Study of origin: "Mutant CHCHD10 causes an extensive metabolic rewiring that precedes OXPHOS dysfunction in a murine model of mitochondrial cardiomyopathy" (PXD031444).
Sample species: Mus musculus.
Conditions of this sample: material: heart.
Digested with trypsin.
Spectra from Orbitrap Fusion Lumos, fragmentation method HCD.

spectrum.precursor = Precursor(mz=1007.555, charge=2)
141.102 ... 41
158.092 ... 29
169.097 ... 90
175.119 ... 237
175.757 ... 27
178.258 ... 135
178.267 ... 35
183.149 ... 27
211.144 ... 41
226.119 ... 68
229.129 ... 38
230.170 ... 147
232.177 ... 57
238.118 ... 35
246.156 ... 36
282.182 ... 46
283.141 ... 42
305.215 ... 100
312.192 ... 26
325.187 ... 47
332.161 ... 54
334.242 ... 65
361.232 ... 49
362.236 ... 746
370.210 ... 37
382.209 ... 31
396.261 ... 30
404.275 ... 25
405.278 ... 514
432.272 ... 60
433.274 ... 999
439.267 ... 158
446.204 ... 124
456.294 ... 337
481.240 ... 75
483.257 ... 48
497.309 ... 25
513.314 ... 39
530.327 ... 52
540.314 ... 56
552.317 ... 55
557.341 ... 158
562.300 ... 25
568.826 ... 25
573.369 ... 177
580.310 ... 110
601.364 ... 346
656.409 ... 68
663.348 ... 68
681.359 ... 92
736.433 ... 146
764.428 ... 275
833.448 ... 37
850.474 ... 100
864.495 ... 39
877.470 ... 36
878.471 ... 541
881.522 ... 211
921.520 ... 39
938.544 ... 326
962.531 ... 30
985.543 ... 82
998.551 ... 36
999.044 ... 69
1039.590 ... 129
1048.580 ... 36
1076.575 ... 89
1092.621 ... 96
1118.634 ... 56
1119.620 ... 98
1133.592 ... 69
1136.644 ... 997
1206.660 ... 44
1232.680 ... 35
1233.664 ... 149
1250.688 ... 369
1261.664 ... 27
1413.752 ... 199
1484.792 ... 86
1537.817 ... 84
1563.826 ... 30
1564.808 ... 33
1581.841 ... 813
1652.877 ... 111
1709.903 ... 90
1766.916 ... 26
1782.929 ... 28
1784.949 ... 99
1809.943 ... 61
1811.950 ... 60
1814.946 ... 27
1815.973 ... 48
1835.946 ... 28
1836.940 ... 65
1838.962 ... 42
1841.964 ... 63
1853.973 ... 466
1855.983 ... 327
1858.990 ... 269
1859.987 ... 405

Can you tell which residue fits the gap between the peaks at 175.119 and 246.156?
Taking the difference yields 71.037, in agreement with alanine (A), residue mass 71.037.

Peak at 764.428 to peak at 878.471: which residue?
Observed 114.043, residue mass 114.043, matched to asparagine (N).

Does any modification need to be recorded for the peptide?
Yes, the peptide carries a TMTpro tag on the N-terminus.

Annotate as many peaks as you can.
175.119 -> y1, 246.156 -> y2, 456.294 -> y4, 557.341 -> y5, 656.409 -> y6, 881.522 -> y8, 938.544 -> y9, 1039.590 -> y10, 1136.644 -> y11, 568.826 -> y11++, 1250.688 -> y12, 1413.752 -> y13, 1484.792 -> y14, 1581.841 -> y15, 1652.877 -> y16, 362.236 -> b1, 433.274 -> b2, 530.327 -> b3, 601.364 -> b4, 764.428 -> b5, 878.471 -> b6, 1076.575 -> b8, 1133.592 -> b9, 158.092 -> y1-NH3, 229.129 -> y2-NH3, 439.267 -> y4-NH3, 540.314 -> y5-NH3, 864.495 -> y8-NH3, 921.520 -> y9-NH3, 1118.634 -> y11-H2O, 1119.620 -> y11-NH3, 1232.680 -> y12-H2O, 1233.664 -> y12-NH3, 1563.826 -> y15-H2O, 1564.808 -> y15-NH3, 334.242 -> a1, 405.278 -> a2, 573.369 -> a4, 736.433 -> a5, 850.474 -> a6, 1048.580 -> a8, 998.551 -> parent-H2O++, 999.044 -> parent-NH3++, 141.102 -> internal AP-CO, 169.097 -> internal AP, 183.149 -> internal PL-CO, 211.144 -> internal PL, 226.119 -> internal PQ, 282.182 -> internal PLA, 283.141 -> internal GPQ, 312.192 -> internal TPL, 325.187 -> internal PQV, 332.161 -> internal PAY, 382.209 -> internal GPQV, 446.204 -> internal PAYN, 481.240 -> internal PTGPQ, 580.310 -> internal PTGPQV, 305.215 -> intact tag

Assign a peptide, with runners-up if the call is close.
[TMTpro]-GAPAYNPTGPQVTPLAR, 0.99

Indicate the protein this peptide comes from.
LIM domain-binding protein 3 (Ldb3, Q9JKS4), residues 513 to 529.

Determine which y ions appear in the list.
y1, y2, y4, y5, y6, y8, y9, y10, y11, y12, y13, y14, y15 and y16.